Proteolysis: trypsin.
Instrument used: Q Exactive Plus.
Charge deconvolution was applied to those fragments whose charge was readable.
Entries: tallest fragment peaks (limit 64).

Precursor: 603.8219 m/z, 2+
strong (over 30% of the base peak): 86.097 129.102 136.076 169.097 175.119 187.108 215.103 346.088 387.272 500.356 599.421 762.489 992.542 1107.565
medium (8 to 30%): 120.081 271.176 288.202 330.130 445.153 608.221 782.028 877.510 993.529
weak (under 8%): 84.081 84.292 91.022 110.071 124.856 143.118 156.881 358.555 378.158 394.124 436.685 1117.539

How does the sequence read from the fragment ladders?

A neutral mass of 1205.629 Da follows from the precursor at m/z 603.8219 with charge 2+.

y ladder, read from the C-terminal end, beginning with water plus a proton (19.018):
y1 175.119: +156.101 = R
y2 288.202: +113.083 = L/I
y3 387.272: +99.070 = V
y4 500.356: +113.084 = L/I
y5 599.421: +99.065 = V
y6 762.489: +163.068 = Y
y7 877.510: +115.021 = D
y8 992.542: +115.032 = D
y9 1107.565: +115.023 = D
The gap from the last y ion to the whole peptide (MH+) is 99.07, which corresponds to V

b series read N-terminus first; origin at a proton (1.007):
b2 215.103: +214.096 = tentatively D + V, order unknown
b3 330.130: +115.027 = D
b4 445.153: +115.023 = D
b5 608.221: +163.068 = Y

VDDDYVLVLR matches; calculated mass 1205.629 Da. These steps cannot tell L from I.

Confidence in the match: 99%
Labelled peaks: 86.097 [immonium L/I], 136.076 [immonium Y], 175.119 [y1+], 187.108 [a2+], 215.103 [b2+], 271.176 [y2-NH3+], 288.202 [y2+], 330.130 [b3+], 346.088 [internal DDD], 387.272 [y3+], 394.124 [internal DDY], 445.153 [b4+], 500.356 [y4+], 599.421 [y5+], 608.221 [b5+], 762.489 [y6+], 877.510 [y7+], 992.542 [y8+], 1107.565 [y9+]